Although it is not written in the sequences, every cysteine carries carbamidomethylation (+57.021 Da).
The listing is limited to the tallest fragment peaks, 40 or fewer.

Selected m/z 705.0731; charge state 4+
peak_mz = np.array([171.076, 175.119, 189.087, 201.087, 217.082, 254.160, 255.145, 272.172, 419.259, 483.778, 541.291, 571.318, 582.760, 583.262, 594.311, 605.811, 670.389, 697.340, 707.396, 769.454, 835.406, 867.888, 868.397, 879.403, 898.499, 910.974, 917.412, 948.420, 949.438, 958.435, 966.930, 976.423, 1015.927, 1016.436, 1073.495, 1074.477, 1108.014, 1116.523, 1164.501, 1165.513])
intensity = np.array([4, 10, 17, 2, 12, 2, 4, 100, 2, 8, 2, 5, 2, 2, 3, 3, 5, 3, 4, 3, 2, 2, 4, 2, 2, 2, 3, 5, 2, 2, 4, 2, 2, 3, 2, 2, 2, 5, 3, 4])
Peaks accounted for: 175.119 -> y1 +R | 272.172 -> y2 +P | 571.318 -> y5 +IAD | 670.389 -> y6 +V | 769.454 -> y7 +V | 898.499 -> y8 +E | 217.082 -> b2 +SE | 254.160 -> y2-H2O | 255.145 -> y2-NH3 | 1164.501 -> b11-H3PO4 | 582.760 -> b11-H3PO4++ | 189.087 -> a2 | 583.262 -> b11-H3PO4++ 13C | 1165.513 -> b11-H3PO4 13C
Leading candidate: SESGTNPREHS[+79.9663]PSESEKEVVIADPR
Match probability: 0.70
Could also be: SES[+79.9663]GTNPREHSPSESEKEVVIADPR (0.10)
Precursor neutral mass: 2816.263 Da

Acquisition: Sample: Mus musculus. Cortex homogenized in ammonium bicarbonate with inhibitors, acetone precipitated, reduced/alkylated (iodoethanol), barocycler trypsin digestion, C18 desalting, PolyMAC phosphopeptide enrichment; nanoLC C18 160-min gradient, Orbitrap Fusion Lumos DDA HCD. Proteins were proteolysed with trypsin. The mass spectrometer used was Orbitrap Fusion Lumos, with HCD as the fragmentation method.